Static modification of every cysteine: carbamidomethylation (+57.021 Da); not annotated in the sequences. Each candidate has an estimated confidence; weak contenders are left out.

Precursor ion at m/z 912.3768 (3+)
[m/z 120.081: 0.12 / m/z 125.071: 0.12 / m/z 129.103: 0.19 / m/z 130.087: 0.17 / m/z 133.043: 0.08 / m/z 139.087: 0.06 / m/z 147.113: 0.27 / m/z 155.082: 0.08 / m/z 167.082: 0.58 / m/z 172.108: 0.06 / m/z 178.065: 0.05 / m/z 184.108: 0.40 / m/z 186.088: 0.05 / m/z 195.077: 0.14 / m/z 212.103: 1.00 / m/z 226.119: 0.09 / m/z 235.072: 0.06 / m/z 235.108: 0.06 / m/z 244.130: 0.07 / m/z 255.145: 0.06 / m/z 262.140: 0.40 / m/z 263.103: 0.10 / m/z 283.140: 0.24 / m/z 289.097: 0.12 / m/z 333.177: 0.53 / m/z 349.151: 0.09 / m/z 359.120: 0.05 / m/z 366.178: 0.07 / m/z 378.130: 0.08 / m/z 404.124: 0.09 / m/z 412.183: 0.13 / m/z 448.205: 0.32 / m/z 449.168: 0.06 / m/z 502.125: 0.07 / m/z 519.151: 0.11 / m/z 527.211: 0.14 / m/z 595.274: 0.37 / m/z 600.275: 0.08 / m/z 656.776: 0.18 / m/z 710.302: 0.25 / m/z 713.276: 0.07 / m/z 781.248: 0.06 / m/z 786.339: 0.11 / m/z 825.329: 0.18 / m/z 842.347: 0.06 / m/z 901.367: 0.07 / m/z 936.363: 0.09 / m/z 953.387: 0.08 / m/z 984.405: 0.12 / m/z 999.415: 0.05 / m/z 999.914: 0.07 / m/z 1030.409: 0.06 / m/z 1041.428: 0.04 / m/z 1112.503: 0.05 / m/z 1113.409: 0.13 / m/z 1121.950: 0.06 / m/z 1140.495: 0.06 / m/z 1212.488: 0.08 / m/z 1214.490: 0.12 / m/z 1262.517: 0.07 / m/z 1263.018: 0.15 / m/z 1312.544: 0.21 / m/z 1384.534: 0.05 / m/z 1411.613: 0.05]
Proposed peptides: {"PNPGQEDADRDGVGDVCQDDFDADK": 0.99}
Elemental formula: C109H163N33O48S
Calculated mass: 2734.1049 Da
Mass error: +1.3 ppm
Matched intensity: 72%
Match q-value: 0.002
Observed mass: 2734.109 Da
Order taken from the database: P1-N2, P3-G4, Q5-D7, A8-V13, G14-D15
Peak identities:
[m/z 120.081: 0.12 (immonium F) / m/z 125.071: 0.12 (?) / m/z 129.103: 0.19 (y1-18) / m/z 130.087: 0.17 (y1-17) / m/z 133.043: 0.08 (immonium C(cam)) / m/z 139.087: 0.06 (?) / m/z 147.113: 0.27 (y1) / m/z 155.082: 0.08 (int. PG) / m/z 167.082: 0.58 (?) / m/z 172.108: 0.06 (?) / m/z 178.065: 0.05 (?) / m/z 184.108: 0.40 (a2) / m/z 186.088: 0.05 (int. GQ) / m/z 195.077: 0.14 (b2-17) / m/z 212.103: 1.00 (b2) / m/z 226.119: 0.09 (?) / m/z 235.072: 0.06 (?) / m/z 235.108: 0.06 (int. DF-28) / m/z 244.130: 0.07 (y2-18) / m/z 255.145: 0.06 (?) / m/z 262.140: 0.40 (y2) / m/z 263.103: 0.10 (int. DF) / m/z 283.140: 0.24 (int. PGQ) / m/z 289.097: 0.12 (int. CQ) / m/z 333.177: 0.53 (y3) / m/z 349.151: 0.09 (b4-17) / m/z 359.120: 0.05 (int. QDD) / m/z 366.178: 0.07 (b4) / m/z 378.130: 0.08 (int. DDF) / m/z 404.124: 0.09 (int. CQD) / m/z 412.183: 0.13 (int. PGQE) / m/z 448.205: 0.32 (y4) / m/z 449.168: 0.06 (int. DFDA) / m/z 502.125: 0.07 (?) / m/z 519.151: 0.11 (int. CQDD) / m/z 527.211: 0.14 (int. PGQED) / m/z 595.274: 0.37 (y5) / m/z 600.275: 0.08 (?) / m/z 656.776: 0.18 (?) / m/z 710.302: 0.25 (y6) / m/z 713.276: 0.07 (?) / m/z 781.248: 0.06 (?) / m/z 786.339: 0.11 (?) / m/z 825.329: 0.18 (y7) / m/z 842.347: 0.06 (?) / m/z 901.367: 0.07 (?) / m/z 936.363: 0.09 (y8-17) / m/z 953.387: 0.08 (y8) / m/z 984.405: 0.12 (?) / m/z 999.415: 0.05 (y18(2+)) / m/z 999.914: 0.07 (y18(2+) isotope) / m/z 1030.409: 0.06 (?) / m/z 1041.428: 0.04 (?) / m/z 1112.503: 0.05 (?) / m/z 1113.409: 0.13 (y9) / m/z 1121.950: 0.06 (?) / m/z 1140.495: 0.06 (?) / m/z 1212.488: 0.08 (y10) / m/z 1214.490: 0.12 (?) / m/z 1262.517: 0.07 (y23(2+)) / m/z 1263.018: 0.15 (y23(2+) isotope) / m/z 1312.544: 0.21 (?) / m/z 1384.534: 0.05 (y12) / m/z 1411.613: 0.05 (?)]

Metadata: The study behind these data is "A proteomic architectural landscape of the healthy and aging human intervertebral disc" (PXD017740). Taxonomy: Homo sapiens. Recorded for this sample: material: intervertebral disc; extract: 4M guanidine hydrochloride extract, tryptic peptides; fraction: high pH reversed-phase fraction 2. Cleaved with trypsin. The instrument in this experiment was Orbitrap Fusion Lumos; ions were fragmented by HCD.